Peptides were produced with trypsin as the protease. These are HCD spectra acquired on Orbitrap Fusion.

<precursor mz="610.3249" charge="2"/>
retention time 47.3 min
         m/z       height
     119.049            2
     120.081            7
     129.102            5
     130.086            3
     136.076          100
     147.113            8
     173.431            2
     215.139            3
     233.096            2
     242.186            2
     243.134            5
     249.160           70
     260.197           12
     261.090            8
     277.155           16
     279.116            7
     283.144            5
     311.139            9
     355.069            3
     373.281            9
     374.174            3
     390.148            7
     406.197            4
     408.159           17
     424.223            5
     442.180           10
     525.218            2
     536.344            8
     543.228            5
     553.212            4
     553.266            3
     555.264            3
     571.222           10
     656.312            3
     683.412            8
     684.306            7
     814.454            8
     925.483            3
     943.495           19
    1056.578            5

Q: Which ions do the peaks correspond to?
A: [(136.076, "Imm-Y"), (249.160, "a2"), (943.495, "y7"), (408.159, "int EMF"), (277.155, "b2"), (260.197, "y2"), (571.222, "int EMFY"), (442.180, "int MFY"), (311.139, "int FY"), (373.281, "y3"), (147.113, "y1"), (536.344, "y4"), (261.090, "int EM"), (814.454, "y6"), (683.412, "y5"), (390.148, "int EMF-H2O"), (684.306, "b5"), (279.116, "int MF"), (120.081, "Imm-F"), (1056.578, "y8"), (129.102, "y1-H2O"), (424.223, "int FYI"), (243.134, "int LE"), (283.144, "int FY-CO"), (406.197, "b3"), (656.312, "a5"), (130.086, "y1-NH3"), (555.264, "int MFYI"), (215.139, "int LE-CO"), (374.174, "int LEM"), (925.483, "y7-H2O"), (242.186, "y2-H2O"), (233.096, "int EM-CO")]

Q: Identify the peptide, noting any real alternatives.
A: YLEMFYILK
Chance of being right: 0.99

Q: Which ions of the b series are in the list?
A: b2, b3 and b5.

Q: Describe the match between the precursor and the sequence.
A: Using the theoretical m/z of 610.3252, one obtains an error of -0.5 ppm.

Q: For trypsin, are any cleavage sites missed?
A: No missed sites.

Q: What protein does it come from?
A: Sucrose synthase (SS1, Q42652, Beta vulgaris), residues 730 to 738 (shared; other genes: 2).